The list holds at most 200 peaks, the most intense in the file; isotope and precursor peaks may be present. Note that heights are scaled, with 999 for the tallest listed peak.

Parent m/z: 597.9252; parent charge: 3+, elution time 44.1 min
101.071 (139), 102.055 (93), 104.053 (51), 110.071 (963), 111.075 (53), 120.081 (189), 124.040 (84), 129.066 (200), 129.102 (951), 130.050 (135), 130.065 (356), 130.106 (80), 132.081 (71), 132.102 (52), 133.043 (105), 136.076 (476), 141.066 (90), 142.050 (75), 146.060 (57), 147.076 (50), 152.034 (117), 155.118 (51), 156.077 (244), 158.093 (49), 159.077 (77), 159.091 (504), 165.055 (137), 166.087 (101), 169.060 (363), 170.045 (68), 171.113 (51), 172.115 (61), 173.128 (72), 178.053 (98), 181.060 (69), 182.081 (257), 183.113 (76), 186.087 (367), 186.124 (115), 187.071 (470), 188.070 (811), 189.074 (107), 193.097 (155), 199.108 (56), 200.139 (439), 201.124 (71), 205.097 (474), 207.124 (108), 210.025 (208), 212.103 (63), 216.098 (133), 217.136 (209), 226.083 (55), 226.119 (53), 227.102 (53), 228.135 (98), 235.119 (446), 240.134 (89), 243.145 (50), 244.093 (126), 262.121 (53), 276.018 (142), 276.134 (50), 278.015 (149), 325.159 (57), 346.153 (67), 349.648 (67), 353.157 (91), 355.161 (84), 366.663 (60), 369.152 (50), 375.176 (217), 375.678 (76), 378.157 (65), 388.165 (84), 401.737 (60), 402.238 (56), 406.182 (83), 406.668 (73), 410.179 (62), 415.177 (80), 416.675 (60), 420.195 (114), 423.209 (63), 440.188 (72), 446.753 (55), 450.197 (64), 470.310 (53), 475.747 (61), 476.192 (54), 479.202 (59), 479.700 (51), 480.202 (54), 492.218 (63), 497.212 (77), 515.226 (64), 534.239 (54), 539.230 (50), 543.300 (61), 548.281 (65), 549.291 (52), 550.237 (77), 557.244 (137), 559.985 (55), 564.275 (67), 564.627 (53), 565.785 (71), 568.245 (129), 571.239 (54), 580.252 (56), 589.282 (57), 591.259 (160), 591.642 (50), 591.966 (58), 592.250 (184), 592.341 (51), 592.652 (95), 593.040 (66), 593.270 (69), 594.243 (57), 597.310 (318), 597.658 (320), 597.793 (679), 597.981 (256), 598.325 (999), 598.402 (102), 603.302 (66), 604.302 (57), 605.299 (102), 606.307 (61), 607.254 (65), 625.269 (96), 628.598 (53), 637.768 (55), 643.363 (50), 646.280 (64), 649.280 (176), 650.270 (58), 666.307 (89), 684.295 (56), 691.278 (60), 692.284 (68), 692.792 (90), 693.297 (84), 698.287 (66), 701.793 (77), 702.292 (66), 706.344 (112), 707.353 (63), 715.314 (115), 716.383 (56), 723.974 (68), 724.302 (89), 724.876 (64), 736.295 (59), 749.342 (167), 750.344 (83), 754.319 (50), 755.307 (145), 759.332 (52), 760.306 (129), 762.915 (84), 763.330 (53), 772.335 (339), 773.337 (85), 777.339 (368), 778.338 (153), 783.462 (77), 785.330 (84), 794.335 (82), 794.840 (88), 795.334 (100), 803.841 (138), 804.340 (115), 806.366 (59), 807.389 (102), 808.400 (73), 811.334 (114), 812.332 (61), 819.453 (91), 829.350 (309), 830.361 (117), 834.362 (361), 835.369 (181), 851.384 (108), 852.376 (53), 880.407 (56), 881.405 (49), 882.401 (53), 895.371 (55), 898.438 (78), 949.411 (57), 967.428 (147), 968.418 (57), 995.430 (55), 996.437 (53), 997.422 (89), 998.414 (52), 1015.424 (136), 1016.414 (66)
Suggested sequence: GQPHGGGWGQ[+0.9840]GGGTHSQW [confident]
Modified residues: deamidation on Q10; Calculated monoisotopic mass: 1790.7509 Da; Backbone bonds with an ion: 12 of 17; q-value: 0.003; Residues whose order the peaks leave open: G1-Q2, G13-T14, H15-Q17
Ion assignments:
Q immonium 101.07
H immonium 110.07
H immonium isotope 111.08
a2 158.09
W immonium 159.09
b2-17 169.06
b2 186.09
y1 205.10
internal GGT 216.10
internal GQ[+0.9840]G 244.09
y6-17^2 349.65
internal HSQ 353.16
y7-17^2 378.16
y8-18^2 406.18
y8-17^2 406.67
y8^2 415.18
b4 420.20
b6 534.24
b12^2 539.23
y4 557.24
b7 591.26
p-17^3 592.25
y13-18^2 649.28
y6-17 698.29
y6 715.31
a8 749.34
a8 isotope 750.34
y7-18 754.32
y15^2 755.31
b8-18 759.33
b8-17 760.31
y7 772.34
y7 isotope 773.34
b8 777.34
b8 isotope 778.34
b17-18^2 785.33
b17^2 794.34
y16-18^2 794.84
y16-17^2 795.33
y16^2 803.84
y16^2 isotope 804.34
a9 806.37
y8-18 811.33
y8-18 isotope 812.33
y8 829.35
y8 isotope 830.36
b9 834.36
b9 isotope 835.37
y10-18 997.42
y10 1015.42

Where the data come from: The sample was obtained from Homo sapiens. Recorded for this sample: material: prefrontal cortex, sarkosyl-insoluble filament extract; clinical group: FTLD-TDP type C; extract: sarkosyl-insoluble, chymotrypsin digest; fraction: 3. Digestion protease: chymotrypsin. How were the spectra acquired? On Q Exactive Plus, using HCD.